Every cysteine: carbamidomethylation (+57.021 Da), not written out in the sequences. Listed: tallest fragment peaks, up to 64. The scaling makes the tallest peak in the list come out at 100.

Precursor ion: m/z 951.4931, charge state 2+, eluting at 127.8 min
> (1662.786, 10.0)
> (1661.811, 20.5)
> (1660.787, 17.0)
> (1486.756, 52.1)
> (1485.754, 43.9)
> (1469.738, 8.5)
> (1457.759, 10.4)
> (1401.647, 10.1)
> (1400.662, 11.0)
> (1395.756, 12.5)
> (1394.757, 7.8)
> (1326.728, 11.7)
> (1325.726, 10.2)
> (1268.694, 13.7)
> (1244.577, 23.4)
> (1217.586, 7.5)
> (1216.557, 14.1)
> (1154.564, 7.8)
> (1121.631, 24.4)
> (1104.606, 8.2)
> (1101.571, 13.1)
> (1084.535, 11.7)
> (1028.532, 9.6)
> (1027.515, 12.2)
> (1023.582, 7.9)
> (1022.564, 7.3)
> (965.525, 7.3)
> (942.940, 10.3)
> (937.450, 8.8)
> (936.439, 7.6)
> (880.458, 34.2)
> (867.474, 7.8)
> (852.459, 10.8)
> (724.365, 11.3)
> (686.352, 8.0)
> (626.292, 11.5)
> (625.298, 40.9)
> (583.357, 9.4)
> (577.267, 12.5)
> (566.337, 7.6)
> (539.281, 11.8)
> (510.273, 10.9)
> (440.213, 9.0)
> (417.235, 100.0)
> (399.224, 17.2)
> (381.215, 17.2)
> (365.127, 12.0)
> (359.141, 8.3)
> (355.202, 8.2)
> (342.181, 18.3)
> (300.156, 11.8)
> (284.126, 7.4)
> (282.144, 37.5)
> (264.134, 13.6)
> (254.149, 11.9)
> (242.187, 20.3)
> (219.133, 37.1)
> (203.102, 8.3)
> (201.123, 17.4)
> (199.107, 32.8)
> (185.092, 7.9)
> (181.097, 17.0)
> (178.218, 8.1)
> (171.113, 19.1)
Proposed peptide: LKPPFPADVGVFGCPTTV - confident
Mods: only the fixed ones | Molecular formula: C89H136N20O24S | Bond coverage: 9 of 17 | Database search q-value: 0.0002 | Protein match: NADH dehydrogenase [ubiquinone] flavoprotein 1, mitochondrial (NDUFV1, P49821) | Stretches of unproven order: L1-K2, P3-F5, P6-V9, P15-T16, T17-V18
Marked peaks:
| m/z | ion |
|---|---|
| 201.12 | y2-H2O |
| 219.13 | y2 |
| 242.19 | b2 |
| 282.14 | int PTT-H2O |
| 284.13 | int PAD |
| 300.16 | int PTT |
| 342.18 | int PPF |
| 365.13 | int FGC |
| 399.22 | y4-H2O |
| 417.24 | y4 |
| 440.21 | int PADVG |
| 510.27 | int PPFPA |
| 539.28 | int PADVGV |
| 566.34 | b5-NH3 |
| 577.27 | y5 |
| 583.36 | b5 |
| 625.30 | int PPFPAD |
| 937.45 | y9 |
| 1022.56 | b10 |
| 1104.61 | b11-NH3 |
| 1121.63 | b11 |
| 1268.69 | b12 |
| 1325.73 | b13 |
| 1326.73 | b13 iso1 |
| 1457.76 | a14 |
| 1485.75 | b14 |
| 1486.76 | b14 iso1 |
| 1660.79 | y16 |

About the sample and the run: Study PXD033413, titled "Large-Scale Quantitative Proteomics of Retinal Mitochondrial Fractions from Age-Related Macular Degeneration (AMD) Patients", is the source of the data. Biological source: Homo sapiens. Sample details: material: retinal pigment epithelium, organelle-enriched fraction; clinical group: early AMD (Minnesota Grading System stage 2). Enzyme used for proteolysis: trypsin. Mass spectrometer: Orbitrap Fusion Lumos.